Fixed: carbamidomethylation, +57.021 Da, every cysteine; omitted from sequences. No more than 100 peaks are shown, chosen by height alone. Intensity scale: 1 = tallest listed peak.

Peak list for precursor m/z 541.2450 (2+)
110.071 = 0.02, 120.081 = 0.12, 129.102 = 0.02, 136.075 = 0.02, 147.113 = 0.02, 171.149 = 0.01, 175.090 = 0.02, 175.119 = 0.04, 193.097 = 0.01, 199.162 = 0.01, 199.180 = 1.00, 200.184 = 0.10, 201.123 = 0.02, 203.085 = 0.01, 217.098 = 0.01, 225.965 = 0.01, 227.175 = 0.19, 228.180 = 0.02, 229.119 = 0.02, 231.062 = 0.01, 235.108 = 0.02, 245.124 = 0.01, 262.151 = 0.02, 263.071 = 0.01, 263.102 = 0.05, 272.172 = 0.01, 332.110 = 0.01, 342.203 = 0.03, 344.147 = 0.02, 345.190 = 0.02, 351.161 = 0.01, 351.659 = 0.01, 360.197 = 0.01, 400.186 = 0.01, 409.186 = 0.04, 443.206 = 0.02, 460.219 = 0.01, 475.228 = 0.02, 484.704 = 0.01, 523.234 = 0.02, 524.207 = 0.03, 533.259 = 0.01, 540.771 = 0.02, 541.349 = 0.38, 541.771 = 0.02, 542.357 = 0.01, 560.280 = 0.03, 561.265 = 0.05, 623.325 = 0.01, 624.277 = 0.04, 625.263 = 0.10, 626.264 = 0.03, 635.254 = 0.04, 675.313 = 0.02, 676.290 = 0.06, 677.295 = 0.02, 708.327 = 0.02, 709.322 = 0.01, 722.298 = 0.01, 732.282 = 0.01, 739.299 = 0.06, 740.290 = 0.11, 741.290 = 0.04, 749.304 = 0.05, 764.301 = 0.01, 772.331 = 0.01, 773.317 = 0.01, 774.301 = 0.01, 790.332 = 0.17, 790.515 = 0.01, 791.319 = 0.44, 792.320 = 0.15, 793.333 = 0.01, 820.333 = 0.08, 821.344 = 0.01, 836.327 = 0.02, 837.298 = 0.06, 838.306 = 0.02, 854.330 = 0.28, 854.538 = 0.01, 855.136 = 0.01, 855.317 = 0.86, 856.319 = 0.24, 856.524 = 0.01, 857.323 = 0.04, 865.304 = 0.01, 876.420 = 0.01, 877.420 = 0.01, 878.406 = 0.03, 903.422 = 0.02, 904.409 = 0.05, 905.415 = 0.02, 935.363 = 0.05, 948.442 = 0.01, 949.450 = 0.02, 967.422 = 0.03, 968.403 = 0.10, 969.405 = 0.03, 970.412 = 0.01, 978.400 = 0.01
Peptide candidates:
1. LIDDTN(deam)M(ox)SR, strong, 95%
Elemental formula: C42H72N12O19S; Monoisotopic mass: 1080.4757 Da; Mass error: -0.3 ppm; Intensity explained: 66%; Measured neutral mass: 1080.475 Da
Fragment matches: 175.119 [y1], 199.180 [a2], 200.184 [a2 13C], 201.123 [ID-CO internal], 227.175 [b2], 228.180 [b2 13C], 229.119 [ID internal], 231.062 [DD internal], 245.124 [y2-NH3], 262.151 [y2], 263.071 [N(deam)M(ox) internal], 332.110 [DDT internal], 342.203 [b3], 344.147 [IDD internal], 345.190 [y3-CH4SO], 409.186 [y3], 460.219 [y4-CH4SO], 484.704 [y8++], 561.265 [y5-CH4SO], 625.263 [y5], 626.264 [y5 13C], 676.290 [y6-CH4SO], 677.295 [y6-CH4SO 13C], 740.290 [y6], 741.290 [y6 13C], 791.319 [y7-CH4SO], 792.320 [y7-CH4SO 13C], 820.333 [b7], 837.298 [y7-H2O], 838.306 [y7-H2O 13C], 855.317 [y7], 856.319 [y7 13C], 857.323 [y7 13C2], 968.403 [y8], 969.405 [y8 13C], 970.412 [y8 13C2]

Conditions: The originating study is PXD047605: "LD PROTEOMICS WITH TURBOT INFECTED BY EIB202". The sample is from Scophthalmus maximus. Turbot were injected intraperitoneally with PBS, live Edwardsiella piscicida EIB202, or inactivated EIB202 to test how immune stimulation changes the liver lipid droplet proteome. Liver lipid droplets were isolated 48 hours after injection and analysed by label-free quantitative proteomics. Experimental condition: material: liver lipid droplets; time: 48 hours post-injection; treatment: PBS injection (control). Proteolysis: trypsin. Instrument: Q Exactive HF; fragmentation: HCD.